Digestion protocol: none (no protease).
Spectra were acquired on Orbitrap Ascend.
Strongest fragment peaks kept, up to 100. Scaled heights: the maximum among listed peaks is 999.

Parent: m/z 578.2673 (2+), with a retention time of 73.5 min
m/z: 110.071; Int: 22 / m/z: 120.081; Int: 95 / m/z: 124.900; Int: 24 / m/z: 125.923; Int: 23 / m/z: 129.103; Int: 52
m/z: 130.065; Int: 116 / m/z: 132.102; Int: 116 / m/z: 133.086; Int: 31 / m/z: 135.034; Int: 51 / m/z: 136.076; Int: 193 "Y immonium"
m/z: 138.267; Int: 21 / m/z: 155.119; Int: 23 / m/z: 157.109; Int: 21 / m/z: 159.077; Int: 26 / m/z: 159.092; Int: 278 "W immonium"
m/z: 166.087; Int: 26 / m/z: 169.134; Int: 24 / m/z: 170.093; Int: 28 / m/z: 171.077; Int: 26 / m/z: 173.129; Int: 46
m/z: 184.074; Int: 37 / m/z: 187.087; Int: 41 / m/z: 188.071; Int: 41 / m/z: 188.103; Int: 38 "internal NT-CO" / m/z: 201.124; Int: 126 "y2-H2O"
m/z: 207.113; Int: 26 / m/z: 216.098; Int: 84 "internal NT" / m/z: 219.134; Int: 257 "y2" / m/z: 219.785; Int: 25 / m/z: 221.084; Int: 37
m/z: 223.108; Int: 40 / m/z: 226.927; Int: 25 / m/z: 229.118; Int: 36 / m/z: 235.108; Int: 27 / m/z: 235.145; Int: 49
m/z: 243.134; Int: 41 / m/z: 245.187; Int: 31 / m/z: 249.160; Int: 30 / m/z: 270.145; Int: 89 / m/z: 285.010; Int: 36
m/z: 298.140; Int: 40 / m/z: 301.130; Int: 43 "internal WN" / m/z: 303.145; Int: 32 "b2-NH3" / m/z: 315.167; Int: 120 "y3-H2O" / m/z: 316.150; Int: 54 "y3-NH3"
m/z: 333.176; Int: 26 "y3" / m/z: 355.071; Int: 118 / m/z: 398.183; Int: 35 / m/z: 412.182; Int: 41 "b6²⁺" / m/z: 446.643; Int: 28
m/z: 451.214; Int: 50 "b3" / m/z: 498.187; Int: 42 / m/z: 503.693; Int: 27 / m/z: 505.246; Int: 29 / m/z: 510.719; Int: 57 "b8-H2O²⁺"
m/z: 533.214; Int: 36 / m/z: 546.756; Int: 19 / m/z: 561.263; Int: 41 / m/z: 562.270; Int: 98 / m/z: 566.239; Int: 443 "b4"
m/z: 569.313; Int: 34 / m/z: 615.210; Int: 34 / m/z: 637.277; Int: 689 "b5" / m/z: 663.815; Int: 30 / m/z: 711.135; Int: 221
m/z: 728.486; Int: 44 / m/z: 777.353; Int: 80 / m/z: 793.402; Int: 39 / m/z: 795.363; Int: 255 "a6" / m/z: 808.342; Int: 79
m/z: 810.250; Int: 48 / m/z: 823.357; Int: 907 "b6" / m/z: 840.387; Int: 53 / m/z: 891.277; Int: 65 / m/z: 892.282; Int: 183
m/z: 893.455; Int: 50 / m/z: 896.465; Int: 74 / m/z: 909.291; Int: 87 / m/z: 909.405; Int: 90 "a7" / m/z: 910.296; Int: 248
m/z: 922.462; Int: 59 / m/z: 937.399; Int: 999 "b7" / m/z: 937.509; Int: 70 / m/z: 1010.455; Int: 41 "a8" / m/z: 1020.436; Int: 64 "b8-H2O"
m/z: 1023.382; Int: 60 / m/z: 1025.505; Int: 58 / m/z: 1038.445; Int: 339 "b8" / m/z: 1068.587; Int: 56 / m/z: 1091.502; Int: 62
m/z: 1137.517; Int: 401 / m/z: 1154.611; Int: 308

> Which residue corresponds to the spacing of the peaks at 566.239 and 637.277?
Observed difference: 71.038. Matching residue: alanine (A). Residue mass: 71.037.

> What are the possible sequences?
{"RYMDAWNTV": "99%"}

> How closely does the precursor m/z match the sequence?
m/z calculated: 578.2662. Resulting error: +1.9 ppm.

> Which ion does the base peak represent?
The peak at m/z 937.399 is assigned to b7, which represents the first 7 residues (RYMDAWN), charge 1+.

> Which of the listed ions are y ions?
y2 and y3.

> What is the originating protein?
Mitochondrial import inner membrane translocase subunit Tim13 (TIMM13, Q9Y5L4), residues 72 to 80.